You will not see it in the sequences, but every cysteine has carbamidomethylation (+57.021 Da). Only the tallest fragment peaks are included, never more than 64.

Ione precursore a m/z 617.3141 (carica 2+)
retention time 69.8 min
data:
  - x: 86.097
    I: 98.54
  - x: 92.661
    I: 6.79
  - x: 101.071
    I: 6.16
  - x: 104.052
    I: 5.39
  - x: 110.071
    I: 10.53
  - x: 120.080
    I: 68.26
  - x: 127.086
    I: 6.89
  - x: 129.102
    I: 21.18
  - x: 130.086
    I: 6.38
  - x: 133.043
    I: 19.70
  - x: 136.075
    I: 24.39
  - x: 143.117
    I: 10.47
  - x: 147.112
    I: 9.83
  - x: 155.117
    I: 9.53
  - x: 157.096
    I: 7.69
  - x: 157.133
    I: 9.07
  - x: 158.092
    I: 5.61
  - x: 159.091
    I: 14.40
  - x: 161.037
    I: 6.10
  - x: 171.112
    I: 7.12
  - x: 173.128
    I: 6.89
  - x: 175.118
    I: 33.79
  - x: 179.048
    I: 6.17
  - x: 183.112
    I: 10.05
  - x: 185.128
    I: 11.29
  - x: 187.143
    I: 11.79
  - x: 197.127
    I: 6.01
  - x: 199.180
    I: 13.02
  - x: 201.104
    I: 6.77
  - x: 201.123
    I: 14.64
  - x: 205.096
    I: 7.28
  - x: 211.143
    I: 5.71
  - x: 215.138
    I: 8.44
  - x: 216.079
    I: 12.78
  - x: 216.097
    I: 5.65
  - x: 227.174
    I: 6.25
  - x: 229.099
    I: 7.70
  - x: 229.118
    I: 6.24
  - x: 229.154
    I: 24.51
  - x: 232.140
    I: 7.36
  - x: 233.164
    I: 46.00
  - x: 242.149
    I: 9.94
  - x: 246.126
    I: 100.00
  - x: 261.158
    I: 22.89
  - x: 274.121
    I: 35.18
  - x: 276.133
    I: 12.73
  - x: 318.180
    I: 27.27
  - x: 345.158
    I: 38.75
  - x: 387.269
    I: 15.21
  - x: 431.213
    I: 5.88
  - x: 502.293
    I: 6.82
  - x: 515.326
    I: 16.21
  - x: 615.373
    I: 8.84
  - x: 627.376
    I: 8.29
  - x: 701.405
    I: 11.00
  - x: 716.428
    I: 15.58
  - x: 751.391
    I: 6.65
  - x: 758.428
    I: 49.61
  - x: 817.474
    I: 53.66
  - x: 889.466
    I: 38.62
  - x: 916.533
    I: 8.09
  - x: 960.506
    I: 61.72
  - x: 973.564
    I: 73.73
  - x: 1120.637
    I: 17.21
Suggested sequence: CLAMGWGLLGR (confidence 99%)
Calculated mass: 1232.6158 Da | Precursor error: -1.8 ppm | Explained intensity: 47% | Backbone bonds with an ion: 7 of 10 | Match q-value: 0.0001 | Cleavage: one end was not made by the enzyme | Order taken from the database: C1-L2, G7-L9
Fragment annotation: 86.097 (L/I immonium) | 104.052 (M immonium) | 133.043 (a1) | 143.117 (GL-CO internal) | 157.133 (LA-CO internal) | 158.092 (y1-NH3) | 159.091 (W immonium) | 171.112 (GL internal) | 175.118 (y1) | 185.128 (LA internal) | 199.180 (LL-CO internal) | 227.174 (LL internal) | 232.140 (y2) | 246.126 (a2) | 274.121 (b2) | 345.158 (b3) | 515.326 (y5) | 701.405 (y6) | 758.428 (y7) | 889.466 (y8) | 960.506 (y9)

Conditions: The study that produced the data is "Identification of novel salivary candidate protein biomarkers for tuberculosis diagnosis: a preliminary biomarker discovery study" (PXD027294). The biological source of the sample is Homo sapiens. Sample details: material: saliva. Proteolysis: trypsin. Which instrument and fragmentation? Q Exactive and HCD.